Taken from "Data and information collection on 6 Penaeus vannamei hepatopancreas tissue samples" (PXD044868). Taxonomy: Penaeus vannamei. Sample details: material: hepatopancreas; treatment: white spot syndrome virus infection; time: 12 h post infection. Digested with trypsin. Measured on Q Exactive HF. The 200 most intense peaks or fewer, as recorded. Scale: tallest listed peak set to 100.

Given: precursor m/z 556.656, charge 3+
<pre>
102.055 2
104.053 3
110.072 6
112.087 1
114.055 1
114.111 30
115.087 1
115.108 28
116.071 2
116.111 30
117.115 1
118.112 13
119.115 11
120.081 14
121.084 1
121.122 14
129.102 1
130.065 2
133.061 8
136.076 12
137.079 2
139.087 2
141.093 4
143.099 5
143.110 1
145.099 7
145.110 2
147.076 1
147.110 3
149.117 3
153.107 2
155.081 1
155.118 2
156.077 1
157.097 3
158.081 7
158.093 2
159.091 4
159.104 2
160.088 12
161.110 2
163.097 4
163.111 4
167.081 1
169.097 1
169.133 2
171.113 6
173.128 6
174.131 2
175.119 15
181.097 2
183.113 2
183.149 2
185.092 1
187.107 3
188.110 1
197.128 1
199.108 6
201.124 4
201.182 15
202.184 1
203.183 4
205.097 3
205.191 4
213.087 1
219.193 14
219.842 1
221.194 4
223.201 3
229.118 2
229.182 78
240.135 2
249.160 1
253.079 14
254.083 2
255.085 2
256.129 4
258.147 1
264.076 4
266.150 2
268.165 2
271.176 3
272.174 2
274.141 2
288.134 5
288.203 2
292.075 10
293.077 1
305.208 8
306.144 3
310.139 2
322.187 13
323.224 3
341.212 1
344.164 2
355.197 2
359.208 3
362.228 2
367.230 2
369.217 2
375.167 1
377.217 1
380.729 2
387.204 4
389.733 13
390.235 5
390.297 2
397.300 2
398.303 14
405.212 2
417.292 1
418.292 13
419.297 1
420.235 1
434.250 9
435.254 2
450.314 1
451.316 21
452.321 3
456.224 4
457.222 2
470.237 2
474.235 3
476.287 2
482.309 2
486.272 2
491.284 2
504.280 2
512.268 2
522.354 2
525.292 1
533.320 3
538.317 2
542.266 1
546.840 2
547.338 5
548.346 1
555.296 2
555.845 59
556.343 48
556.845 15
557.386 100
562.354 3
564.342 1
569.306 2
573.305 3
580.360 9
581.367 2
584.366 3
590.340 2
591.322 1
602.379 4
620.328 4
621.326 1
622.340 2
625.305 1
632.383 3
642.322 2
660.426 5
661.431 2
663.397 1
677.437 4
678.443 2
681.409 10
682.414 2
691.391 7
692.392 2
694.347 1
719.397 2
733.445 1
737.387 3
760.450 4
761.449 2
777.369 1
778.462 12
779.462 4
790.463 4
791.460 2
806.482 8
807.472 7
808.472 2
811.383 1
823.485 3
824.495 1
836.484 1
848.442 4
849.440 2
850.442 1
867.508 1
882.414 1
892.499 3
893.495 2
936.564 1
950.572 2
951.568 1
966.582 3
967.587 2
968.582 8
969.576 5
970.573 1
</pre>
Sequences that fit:
#1 FGTVVSVSIPTEK(+304.21)	near certain
Chemical formula: C69[13C]7H126N17[15N]O23
Calculated monoisotopic mass: 1666.9448 Da
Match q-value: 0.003
Residues the ladder does not order: F1-G2, V7-I9
Interpreted peaks: 102.055 is E immonium, 114.111 is reporter, 115.108 is reporter, 116.111 is reporter, 117.115 is reporter, 118.112 is reporter, 119.115 is reporter, 121.122 is reporter, 205.097 is b2, 288.134 is b3-H2O, 306.144 is b3, 341.212 is y3(2+), 377.217 is a4, 380.729 is y4-H2O(2+), 387.204 is b4-H2O, 389.733 is y4(2+), 390.235 is y4(2+) 13C, 405.212 is b4, 451.316 is y1, 452.321 is y1 13C, 476.287 is a5, 486.272 is b5-H2O, 504.280 is b5, 562.354 is y2-H2O, 573.305 is b6-H2O, 580.360 is y2, 581.367 is y2 13C, 591.322 is b6, 632.383 is y9(2+), 663.397 is y3-H2O, 681.409 is y3, 682.414 is y3 13C, 760.450 is y4-H2O, 761.449 is y4-H2O 13C, 778.462 is y4, 779.462 is y4 13C